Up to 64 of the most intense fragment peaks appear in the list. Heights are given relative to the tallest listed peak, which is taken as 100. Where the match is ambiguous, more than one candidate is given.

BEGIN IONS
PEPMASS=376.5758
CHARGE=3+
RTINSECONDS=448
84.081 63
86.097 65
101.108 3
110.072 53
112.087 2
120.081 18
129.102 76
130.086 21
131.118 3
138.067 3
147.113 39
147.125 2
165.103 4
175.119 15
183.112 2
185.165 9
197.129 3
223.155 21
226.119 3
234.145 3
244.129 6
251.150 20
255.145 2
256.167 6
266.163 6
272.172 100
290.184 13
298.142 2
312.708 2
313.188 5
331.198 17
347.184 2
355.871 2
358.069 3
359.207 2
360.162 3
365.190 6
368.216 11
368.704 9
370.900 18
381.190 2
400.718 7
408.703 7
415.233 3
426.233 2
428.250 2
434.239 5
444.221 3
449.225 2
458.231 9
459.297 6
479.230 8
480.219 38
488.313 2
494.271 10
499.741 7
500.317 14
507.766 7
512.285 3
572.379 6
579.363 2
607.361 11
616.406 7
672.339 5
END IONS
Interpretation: KADKIIKPSK
Posterior probability: 0.98
Chemical formula: C51H94N14O14
Precursor error: -1.6 ppm
Matched intensity: 43%
Cleavages seen: 6 of 9
Observed mass: 1126.706 Da
Peak annotations: 84.081 -> immonium K-NH3 | 86.097 -> immonium L/I | 101.108 -> a(1) | 129.102 -> y(1)-H2O | 130.086 -> y(1)-NH3 | 147.113 -> y(1) | 183.112 -> b(2)-NH3 | 234.145 -> y(2) | 298.142 -> b(3)-NH3 | 313.188 -> y(3)-H2O | 331.198 -> y(3) | 370.900 -> p-NH3+++ | 426.233 -> b(4)-NH3 | 428.250 -> int ADKI | 459.297 -> y(4) | 500.317 -> y(9)++ | 572.379 -> y(5)

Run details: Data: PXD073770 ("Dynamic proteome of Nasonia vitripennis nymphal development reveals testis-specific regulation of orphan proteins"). The sample analysed here came from Nasonia vitripennis. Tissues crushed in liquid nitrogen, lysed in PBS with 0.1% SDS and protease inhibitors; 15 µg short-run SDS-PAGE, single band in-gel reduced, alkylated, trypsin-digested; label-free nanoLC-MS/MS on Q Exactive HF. The peptides result from digestion with trypsin. Recorded on Q Exactive HF.